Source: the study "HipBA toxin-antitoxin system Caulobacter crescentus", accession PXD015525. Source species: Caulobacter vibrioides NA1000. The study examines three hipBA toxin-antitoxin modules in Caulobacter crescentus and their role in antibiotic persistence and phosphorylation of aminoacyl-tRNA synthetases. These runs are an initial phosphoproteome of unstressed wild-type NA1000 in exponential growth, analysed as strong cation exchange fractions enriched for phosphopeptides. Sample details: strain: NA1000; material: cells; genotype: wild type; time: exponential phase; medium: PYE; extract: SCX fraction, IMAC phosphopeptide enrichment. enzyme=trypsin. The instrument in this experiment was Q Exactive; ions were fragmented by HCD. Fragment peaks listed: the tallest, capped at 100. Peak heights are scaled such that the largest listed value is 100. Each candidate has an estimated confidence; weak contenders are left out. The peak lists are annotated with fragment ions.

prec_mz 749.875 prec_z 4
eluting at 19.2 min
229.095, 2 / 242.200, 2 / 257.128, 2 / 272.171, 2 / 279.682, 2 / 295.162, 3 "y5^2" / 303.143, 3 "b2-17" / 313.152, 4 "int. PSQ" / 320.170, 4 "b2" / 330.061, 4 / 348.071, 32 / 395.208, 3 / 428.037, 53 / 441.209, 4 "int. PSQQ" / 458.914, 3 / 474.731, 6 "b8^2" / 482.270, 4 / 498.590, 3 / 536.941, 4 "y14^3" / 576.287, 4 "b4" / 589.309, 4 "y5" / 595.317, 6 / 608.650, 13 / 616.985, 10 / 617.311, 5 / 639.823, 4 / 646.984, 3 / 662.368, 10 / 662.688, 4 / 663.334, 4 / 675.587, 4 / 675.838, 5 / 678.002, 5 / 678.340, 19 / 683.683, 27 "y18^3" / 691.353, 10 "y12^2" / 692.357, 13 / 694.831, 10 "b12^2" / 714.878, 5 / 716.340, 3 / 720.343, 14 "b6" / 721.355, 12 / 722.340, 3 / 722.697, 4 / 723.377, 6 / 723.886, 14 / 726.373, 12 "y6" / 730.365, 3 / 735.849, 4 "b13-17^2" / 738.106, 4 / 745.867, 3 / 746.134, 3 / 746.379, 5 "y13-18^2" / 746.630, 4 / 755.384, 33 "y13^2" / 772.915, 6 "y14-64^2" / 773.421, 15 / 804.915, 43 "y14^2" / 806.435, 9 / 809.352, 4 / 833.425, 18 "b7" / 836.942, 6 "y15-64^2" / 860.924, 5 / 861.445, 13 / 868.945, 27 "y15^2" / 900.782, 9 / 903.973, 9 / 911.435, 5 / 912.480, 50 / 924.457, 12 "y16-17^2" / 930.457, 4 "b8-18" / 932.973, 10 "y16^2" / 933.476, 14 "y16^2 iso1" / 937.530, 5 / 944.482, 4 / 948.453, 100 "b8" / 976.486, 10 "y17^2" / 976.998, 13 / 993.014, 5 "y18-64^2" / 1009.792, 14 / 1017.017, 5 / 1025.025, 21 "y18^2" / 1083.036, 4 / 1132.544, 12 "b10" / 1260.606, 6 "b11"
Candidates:
1. YRQQSGLDPSQQVQEAALRDHPM[Oxidation]VAR	0.99
Modifications: oxidation on M23 | Bonds covered: 13 of 25 | Protein match: NAD-specific glutamate dehydrogenase GdhZ (gdhZ, A0A0H3C571) | Location: 660-685 | Species: Caulobacter vibrioides | Order not fixed by the main ion series: Y1-R2, S5-G6, E15-D20, P22-R26